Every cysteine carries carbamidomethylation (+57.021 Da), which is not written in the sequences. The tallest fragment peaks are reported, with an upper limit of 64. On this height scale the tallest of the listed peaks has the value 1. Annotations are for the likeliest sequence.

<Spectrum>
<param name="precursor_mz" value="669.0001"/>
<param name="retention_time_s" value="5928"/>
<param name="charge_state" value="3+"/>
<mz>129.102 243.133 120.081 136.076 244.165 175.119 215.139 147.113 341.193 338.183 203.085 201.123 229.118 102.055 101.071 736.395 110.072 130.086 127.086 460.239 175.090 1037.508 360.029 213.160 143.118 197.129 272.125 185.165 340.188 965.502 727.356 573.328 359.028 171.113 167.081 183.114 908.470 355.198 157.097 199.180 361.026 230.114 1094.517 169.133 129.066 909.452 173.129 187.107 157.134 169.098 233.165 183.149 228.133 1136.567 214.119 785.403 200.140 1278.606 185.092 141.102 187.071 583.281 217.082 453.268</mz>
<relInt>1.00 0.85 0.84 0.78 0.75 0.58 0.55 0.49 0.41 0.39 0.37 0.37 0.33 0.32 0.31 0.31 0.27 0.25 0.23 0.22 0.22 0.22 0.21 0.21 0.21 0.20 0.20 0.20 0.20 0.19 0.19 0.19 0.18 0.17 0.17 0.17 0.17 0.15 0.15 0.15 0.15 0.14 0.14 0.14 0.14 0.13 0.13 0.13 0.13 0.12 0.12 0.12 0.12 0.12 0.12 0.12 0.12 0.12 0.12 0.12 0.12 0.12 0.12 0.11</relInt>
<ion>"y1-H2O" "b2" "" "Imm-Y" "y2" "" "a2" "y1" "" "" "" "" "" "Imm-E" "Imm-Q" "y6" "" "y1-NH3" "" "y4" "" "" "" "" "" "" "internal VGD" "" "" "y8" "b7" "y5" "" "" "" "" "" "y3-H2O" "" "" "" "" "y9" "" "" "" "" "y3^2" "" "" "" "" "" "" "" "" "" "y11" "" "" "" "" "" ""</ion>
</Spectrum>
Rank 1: IEVGDVNPSETQYISEPK
Assignment confidence: confident, 99%
Monoisotopic mass: 2003.9688 Da
Intensity explained: 44%
Protein match: Ubiquitin carboxyl-terminal hydrolase 48 (USP48, Q86UV5)
Observed mass: 2003.978 Da
Order not shown by the fragments: I1-E2, V3-N7, P8-S9, T11-Q12

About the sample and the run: Sample source (organism): Homo sapiens. Experimental condition: strain: primary erythroid progenitor (CFU-E) cells; material: whole cell lysate; clinical group: healthy donor; treatment: unstimulated, growth factor deprived; method: label-free LC-MS/MS, Q Exactive. Cleaved with trypsin. How were the ions fragmented? By HCD.